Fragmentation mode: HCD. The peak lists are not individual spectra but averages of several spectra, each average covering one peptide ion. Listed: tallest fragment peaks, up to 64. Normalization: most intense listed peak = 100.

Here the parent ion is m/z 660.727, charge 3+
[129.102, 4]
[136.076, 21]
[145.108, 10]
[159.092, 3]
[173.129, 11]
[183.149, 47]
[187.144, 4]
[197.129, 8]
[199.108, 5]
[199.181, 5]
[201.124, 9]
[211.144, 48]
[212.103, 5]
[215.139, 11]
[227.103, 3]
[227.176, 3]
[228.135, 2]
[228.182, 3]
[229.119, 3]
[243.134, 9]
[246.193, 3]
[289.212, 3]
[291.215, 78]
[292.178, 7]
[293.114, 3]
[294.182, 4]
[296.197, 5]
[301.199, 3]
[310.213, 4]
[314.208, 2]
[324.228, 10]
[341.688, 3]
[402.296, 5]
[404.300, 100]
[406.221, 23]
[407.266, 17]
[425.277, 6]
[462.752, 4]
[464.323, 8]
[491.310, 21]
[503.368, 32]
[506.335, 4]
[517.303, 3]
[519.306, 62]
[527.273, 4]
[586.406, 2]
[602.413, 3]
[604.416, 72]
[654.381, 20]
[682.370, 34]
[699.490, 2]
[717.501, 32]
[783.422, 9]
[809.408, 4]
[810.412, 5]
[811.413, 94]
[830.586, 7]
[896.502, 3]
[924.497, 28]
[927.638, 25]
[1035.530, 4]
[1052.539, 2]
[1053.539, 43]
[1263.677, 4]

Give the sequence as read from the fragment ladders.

The neutral mass is 1979.159 Da for the 3+ precursor at m/z 660.727.

Start at 19.018 (water plus a proton) and follow the y series from the C-terminus:
y1 291.215: +272.197 = K(+144.10)
y2 404.300: +113.085 = L/I
y3 503.368: +99.068 = V
y4 604.416: +101.048 = T
y5 717.501: +113.085 = L/I
y6 830.586: +113.085 = L/I
y7 927.638: +97.052 = P
What is left from the last y ion to MH+: 1052.53 = a stretch that the mass alone does not identify

Here is the b series, read from the N-terminus and starting from a proton (1.007):
b1 292.178: +291.171 = F with the terminal +144.10
b2 406.221: +114.043 = N
b3 519.306: +113.085 = L/I
b4 682.370: +163.064 = Y
b5 811.413: +129.043 = E
b6 924.497: +113.084 = L/I
b7 1053.539: +129.042 = E
b9 1263.677: +210.138 = tentatively L/I + P, order unknown

The matched sequence, [iTRAQ4plex]-FNLYEIEPLITVLK[iTRAQ4plex], has a theoretical mass of 1979.159 Da. The masses do not tell L from I, so that choice is not read from the ladders.

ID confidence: 0.99
Ion assignments: y1 +K[iTRAQ4plex] 291.215 | y2 +L 404.300 | y3 +V 503.368 | y4 +T 604.416 | y5 +I 717.501 | y6 +L 830.586 | y7 +P 927.638 | y7^2 464.323 | b1 +[iTRAQ4plex]-F 292.178 | b2 +N 406.221 | b3 +L 519.306 | b4 +Y 682.370 | b5 +E 811.413 | b6 +I 924.497 | b7 +E 1053.539 | b9 +PL 1263.677 | y4-H2O 586.406 | y5-H2O 699.490 | b7-H2O 1035.530 | a3 491.310 | a4 654.381 | a5 783.422 | a6 896.502 | int(TV-CO) 173.129 | int(PL-CO) 183.149 | int(IT-CO) 187.144 | int(IT-H2O) 197.129 | int(EP-CO) 199.108 | int(LI-CO) 199.181 | int(TV) 201.124 | int(PL) 211.144 | int(IT) 215.139 | int(EP) 227.103 | int(LI) 227.176 | int(NL) 228.135 | int(EI) 243.134 | int(YE) 293.114 | int(ITV-H2O) 296.197 | int(ITV) 314.208 | int(PLI) 324.228 | int(PLIT) 425.277 | imm Y 136.076 | whole tag 145.108